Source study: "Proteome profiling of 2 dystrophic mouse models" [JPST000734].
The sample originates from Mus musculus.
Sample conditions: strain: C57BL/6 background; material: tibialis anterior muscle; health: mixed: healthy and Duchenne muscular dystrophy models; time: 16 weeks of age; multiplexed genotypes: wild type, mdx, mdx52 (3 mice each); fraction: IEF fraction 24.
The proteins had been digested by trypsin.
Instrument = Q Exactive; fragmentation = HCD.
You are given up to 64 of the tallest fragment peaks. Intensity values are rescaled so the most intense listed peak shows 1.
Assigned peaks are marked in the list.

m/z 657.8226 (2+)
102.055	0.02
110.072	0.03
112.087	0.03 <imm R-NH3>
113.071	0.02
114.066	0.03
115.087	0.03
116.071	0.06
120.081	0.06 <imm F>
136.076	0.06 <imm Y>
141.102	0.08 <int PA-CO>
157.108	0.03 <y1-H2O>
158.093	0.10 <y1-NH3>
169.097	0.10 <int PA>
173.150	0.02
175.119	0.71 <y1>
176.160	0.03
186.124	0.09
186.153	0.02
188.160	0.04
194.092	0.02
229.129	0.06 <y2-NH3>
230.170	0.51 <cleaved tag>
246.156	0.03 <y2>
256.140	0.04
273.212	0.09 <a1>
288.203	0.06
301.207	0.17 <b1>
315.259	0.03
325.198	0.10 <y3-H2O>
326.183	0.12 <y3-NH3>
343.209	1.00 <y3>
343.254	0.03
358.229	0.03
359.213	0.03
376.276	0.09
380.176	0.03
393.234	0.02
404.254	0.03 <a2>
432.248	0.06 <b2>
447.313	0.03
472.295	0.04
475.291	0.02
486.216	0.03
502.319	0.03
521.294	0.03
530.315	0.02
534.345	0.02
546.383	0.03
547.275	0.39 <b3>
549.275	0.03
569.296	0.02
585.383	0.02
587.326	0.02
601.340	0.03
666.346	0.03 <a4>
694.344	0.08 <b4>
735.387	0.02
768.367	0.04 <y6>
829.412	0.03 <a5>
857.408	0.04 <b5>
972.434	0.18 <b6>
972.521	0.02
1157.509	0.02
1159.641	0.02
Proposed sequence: [+229.1629]-AMDFYDPAR (almost certain)
PTMs: a TMT 6/10/11-plex tag on the N-terminus
Chemical formula: C56[13C]4H88N13[15N]O17S
Matched intensity: 77%
Cleavages seen: 8 of 8
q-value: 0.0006
Precursor neutral mass: 1313.631 Da
Order taken from the database: none